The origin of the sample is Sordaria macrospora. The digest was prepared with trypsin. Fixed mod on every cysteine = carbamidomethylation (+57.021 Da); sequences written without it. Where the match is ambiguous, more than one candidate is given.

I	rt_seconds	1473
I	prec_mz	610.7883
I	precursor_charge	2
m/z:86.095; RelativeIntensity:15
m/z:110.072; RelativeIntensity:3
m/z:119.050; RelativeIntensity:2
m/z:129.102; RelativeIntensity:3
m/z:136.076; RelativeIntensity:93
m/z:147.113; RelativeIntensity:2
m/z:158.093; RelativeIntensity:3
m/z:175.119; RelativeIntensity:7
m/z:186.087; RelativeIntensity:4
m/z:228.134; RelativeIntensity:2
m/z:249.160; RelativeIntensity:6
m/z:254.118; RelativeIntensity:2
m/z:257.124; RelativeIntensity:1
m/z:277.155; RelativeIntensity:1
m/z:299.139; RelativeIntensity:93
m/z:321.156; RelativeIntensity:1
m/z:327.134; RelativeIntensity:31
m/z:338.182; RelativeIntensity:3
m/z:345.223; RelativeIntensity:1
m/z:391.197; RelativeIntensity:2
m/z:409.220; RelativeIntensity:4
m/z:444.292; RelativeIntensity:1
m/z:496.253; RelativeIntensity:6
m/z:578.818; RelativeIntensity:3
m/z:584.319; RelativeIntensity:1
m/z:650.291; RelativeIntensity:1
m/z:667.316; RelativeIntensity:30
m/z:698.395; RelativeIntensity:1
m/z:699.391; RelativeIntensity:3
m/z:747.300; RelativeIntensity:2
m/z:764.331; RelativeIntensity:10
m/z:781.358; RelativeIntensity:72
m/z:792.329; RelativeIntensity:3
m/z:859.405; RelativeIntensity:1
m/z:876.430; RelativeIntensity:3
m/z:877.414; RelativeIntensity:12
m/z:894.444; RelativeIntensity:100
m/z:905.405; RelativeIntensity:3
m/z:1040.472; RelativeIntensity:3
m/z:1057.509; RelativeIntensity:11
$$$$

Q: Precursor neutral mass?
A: It comes to 1219.562 Da, via (m/z − 1.00728) × 2.

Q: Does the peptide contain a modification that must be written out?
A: Negative.

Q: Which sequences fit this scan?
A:
1. YYLNGNSAYR | 99%

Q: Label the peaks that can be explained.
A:
86.095 → imm L/I
136.076 → imm Y
158.093 → y1-NH3
175.119 → y1
228.134 → int(LN)
249.160 → int(YL-CO)
277.155 → int(YL)
299.139 → a2
321.156 → y2-NH3
327.134 → b2
338.182 → y2
391.197 → int(YLN)
409.220 → y3
496.253 → y4
650.291 → y6-NH3
667.316 → y6
764.331 → y7-NH3
781.358 → y7
876.430 → y8-H2O
877.414 → y8-NH3
894.444 → y8
1040.472 → y9-NH3
1057.509 → y9

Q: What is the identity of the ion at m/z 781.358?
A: That peak, m/z 781.358, is y7: the last 7 residues (NGNSAYR), charge 1+.

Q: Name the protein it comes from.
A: N-acetyltransferase domain-containing protein (SMACR_08307, A0A8S8ZJC6), residues 165 to 174.

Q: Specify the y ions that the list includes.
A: y1, y2, y3, y4, y6, y7, y8 and y9.

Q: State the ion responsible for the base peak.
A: Assignment for m/z 894.444: y8, i.e. the last 8 residues (LNGNSAYR), charge 1+.